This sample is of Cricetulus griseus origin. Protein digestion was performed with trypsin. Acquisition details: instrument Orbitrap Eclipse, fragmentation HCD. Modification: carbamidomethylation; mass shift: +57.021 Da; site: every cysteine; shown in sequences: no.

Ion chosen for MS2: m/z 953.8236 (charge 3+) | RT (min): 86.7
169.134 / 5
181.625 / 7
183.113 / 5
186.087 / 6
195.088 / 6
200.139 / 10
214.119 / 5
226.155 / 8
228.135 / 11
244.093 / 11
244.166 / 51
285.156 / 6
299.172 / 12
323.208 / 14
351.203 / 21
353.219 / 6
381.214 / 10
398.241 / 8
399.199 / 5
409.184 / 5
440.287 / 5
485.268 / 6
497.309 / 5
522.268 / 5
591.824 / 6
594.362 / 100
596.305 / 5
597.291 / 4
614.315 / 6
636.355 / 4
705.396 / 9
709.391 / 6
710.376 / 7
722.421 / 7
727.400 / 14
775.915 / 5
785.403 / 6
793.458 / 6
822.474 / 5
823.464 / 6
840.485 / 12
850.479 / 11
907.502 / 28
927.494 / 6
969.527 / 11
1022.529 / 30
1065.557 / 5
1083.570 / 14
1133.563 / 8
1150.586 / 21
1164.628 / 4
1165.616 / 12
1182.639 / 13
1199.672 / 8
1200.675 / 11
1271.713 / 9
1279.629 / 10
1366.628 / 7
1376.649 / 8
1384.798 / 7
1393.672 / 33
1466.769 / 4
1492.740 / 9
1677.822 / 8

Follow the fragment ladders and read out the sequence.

Given a precursor m/z of 953.8236 and a charge of 3+, the neutral mass equals 2858.449 Da.

We read the y series from the C-terminus, starting from water plus a proton (19.018):
y2 244.166: +225.148 = a mass that would fit K + P
y4 440.287: +196.121 = a mass that would fit P + V
y5 497.309: +57.022 = G
y6 594.362: +97.053 = P
y7 722.421: +128.059 = Q
y8 793.458: +71.037 = A
y9 850.479: +57.021 = G
y10 907.502: +57.023 = G
y11 1022.529: +115.027 = D
y12 1150.586: +128.057 = Q
y13 1279.629: +129.043 = E
y14 1393.672: +114.043 = N
y15 1492.740: +99.068 = V
y17 1677.822: +185.082 = a mass that would fit A + N, or G + Q
Taking the last y ion from MH+ leaves 1181.63 = a gap of unknown composition

Take a proton (1.007) as the start and read the b series from the N-terminus:
b2 228.135: +227.128 = a mass that would fit A + R, or L/I + N, or Q + V
b3 299.172: +71.037 = A
b4 398.241: +99.069 = V
b5 485.268: +87.027 = S
b6 614.315: +129.047 = E
b7 727.400: +113.085 = L/I
b8 840.485: +113.085 = L/I
b9 969.527: +129.042 = E
b10 1083.570: +114.043 = N
b11 1182.639: +99.069 = V

What the steps support is <gap 227.128>AVSELLENV<gap 185.082>VNEQDGGAQPG<gap 196.121><gap 225.148>; they leave the rest open. Read L as L or I.

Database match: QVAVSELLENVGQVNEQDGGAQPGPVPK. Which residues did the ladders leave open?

The gap of 227.128 is QV, calculated 227.127.
The gap of 185.082 is GQ, calculated 185.080.
The gap of 196.121 is PV, calculated 196.121.
The gap of 225.148 is PK, calculated 225.148.
Total: 2858.441 Da calculated, 2858.449 Da from the precursor.

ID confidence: high, 99%
Assignments: y(6)+ = 594.362 | y(2)+ = 244.166 | y(14)+ = 1393.672 | y(11)+ = 1022.529 | y(10)+ = 907.502 | int PGPV = 351.203 | y(12)+ = 1150.586 | b(10)+ = 1083.570 | b(7)+ = 727.400 | b(11)+ = 1182.639 | b(11)-NH3+ = 1165.616 | b(3)+ = 299.172 | b(8)+ = 840.485 | int EN = 244.093 | b(9)+ = 969.527 | y(9)+ = 850.479 | b(2)+ = 228.135 | y(13)+ = 1279.629 | b(4)-NH3+ = 381.214 | a(2)+ = 200.139 | y(7)-NH3+ = 705.396 | y(15)+ = 1492.740 | y(17)+ = 1677.822 | b(4)+ = 398.241 | y(12)-NH3+ = 1133.563 | y(14)-NH3+ = 1376.649 | y(2)-H2O+ = 226.155 | y(7)+ = 722.421 | b(7)-NH3+ = 710.376 | int GQ = 186.087 | y(8)+ = 793.458 | b(7)-H2O+ = 709.391 | b(8)-NH3+ = 823.464 | b(5)+ = 485.268 | int VGQ = 285.156 | b(6)+ = 614.315 | b(8)-H2O+ = 822.474 | b(6)-H2O+ = 596.305 | y(4)+ = 440.287 | b(10)-H2O+ = 1065.557 | int NVGQ = 399.199 | int NV = 214.119 | y(5)+ = 497.309 | b(11)-H2O+ = 1164.628 | b(6)-NH3+ = 597.291